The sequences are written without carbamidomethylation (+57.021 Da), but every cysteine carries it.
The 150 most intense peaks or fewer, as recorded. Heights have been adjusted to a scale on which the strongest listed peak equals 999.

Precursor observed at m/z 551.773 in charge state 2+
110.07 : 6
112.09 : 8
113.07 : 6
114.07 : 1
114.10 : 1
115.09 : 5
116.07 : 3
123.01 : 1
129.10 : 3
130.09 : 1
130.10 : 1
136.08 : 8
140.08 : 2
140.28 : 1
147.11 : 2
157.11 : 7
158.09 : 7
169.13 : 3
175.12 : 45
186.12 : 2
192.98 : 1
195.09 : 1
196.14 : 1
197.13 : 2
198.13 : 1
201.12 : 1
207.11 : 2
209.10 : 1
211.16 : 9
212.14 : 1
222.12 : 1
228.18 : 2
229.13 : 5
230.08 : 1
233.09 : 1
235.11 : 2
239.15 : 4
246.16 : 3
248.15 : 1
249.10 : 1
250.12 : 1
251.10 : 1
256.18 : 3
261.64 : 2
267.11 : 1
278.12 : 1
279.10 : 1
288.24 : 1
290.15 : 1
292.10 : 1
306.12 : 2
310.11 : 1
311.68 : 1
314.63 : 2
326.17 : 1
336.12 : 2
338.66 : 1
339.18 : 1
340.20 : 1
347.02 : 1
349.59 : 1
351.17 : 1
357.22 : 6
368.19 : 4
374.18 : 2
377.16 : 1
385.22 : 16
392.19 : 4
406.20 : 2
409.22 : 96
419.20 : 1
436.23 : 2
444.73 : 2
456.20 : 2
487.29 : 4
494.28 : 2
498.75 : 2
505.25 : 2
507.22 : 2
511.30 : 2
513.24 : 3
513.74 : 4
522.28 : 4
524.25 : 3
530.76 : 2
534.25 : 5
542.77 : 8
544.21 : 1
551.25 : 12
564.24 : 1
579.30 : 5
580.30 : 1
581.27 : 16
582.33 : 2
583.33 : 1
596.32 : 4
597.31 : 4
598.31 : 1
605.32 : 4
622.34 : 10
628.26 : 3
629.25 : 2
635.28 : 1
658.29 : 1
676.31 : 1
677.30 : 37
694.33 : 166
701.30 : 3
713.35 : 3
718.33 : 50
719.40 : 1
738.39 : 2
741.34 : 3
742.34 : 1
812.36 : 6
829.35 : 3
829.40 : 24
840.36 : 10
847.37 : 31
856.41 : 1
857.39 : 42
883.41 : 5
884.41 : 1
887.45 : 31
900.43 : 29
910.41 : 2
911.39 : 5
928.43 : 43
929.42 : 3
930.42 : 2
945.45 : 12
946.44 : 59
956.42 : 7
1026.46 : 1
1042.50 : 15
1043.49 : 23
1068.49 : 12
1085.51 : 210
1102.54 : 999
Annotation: 110.07 (H immonium) | 112.09 (R-NH3 immonium) | 136.08 (Y immonium) | 157.11 (y1-H2O) | 158.09 (y1-NH3) | 175.12 (y1) | 228.18 (a2) | 229.13 (y2-NH3) | 239.15 (b2-NH3) | 246.16 (y2) | 256.18 (b2) | 261.64 (b4++) | 290.15 (b5++) | 310.11 (internal-HGD) | 336.12 (internal-GDY) | 338.66 (b6-H2O++) | 357.22 (a3) | 368.19 (b3-NH3) | 385.22 (b3) | 392.19 (y3-NH3) | 409.22 (y3) | 456.20 (b8-NH3++) | 494.28 (a4) | 505.25 (b4-NH3) | 507.22 (y4-NH3) | 522.28 (b4) | 524.25 (y4) | 542.77 (parent-H2O++) | 564.24 (y5-NH3) | 579.30 (b5) | 580.30 (b5 isotope) | 581.27 (y5) | 676.31 (b6-H2O) | 677.30 (b6-NH3) | 694.33 (b6) | 701.30 (y6-NH3) | 718.33 (y6) | 829.35 (y7-H2O) | 829.40 (a7) | 840.36 (b7-NH3) | 847.37 (y7) | 857.39 (b7) | 900.43 (a8) | 910.41 (b8-H2O) | 911.39 (b8-NH3) | 928.43 (b8) | 929.42 (y8-NH3) | 930.42 (y8-NH3 isotope) | 946.44 (y8) | 1102.54 (parent)
Potential peptides:
1) RVEHGDYAR	0.99
PTMs: none; Elemental formula: C46H71N17O15; Matched intensity: 79%; Backbone bonds with an ion: 8 of 8; Neutral mass: 1101.531 Da; Residues whose order the peaks leave open: none

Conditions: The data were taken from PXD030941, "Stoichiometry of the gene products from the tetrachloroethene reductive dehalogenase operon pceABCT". Proteolytic enzyme: trypsin. The peptides were measured on Orbitrap Exploris 480.